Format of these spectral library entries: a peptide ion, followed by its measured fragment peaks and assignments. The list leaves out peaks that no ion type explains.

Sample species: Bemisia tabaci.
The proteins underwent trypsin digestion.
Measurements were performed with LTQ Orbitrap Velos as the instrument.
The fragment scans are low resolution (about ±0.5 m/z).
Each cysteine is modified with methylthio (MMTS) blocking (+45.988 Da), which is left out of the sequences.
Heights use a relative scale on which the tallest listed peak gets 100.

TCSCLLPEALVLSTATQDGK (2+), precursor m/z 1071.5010
548.25 4.3% y5+
582.19 6.3% b5-H2O+
583.23 1.2% b5-H2O+ 13C
600.26 2.6% b5+
601.36 1.2% b5+ 13C
619.40 3.5% y6+
695.27 18.4% b6-H2O+
696.25 3.8% b6-H2O+ 13C
713.22 11.5% b6+
714.19 2.0% b6+ 13C
720.45 7.5% y7+
807.40 20.4% y8+
808.52 3.5% y8+ 13C
920.39 17.6% y9+
1010.31 3.7% b9+
1011.34 1.2% b9+ 13C
1019.40 13.5% y10+
1020.46 3.7% y10+ 13C
1123.38 4.9% b10+
1124.34 1.1% b10+ 13C
1132.48 6.3% y11+
1133.51 1.7% y11+ 13C
1203.58 3.8% y12+
1222.41 12.0% b11+
1223.36 4.6% b11+ 13C
1332.64 2.1% y13+
1335.53 8.2% b12+
1336.51 3.0% b12+ 13C
1411.63 4.0% y14-H2O+
1429.60 100.0% y14+
1430.57 45.1% y14+ 13C
1505.45 2.2% b14-H2O+
1506.57 1.4% b14-H2O+ 13C
1542.68 8.3% y15+
1543.75 4.7% y15+ 13C
1938.70 2.3% b18+
Probability: 0.99

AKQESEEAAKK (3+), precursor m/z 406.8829
200.17 11.6% b2+
272.72 20.8% b5++
275.08 13.2% y2+
400.83 100.0% precursor-H2O+++
510.41 46.1% y9++
544.39 21.7% b5+
546.29 42.2% y5+
547.31 11.7% y5+ 13C
Probability: 0.99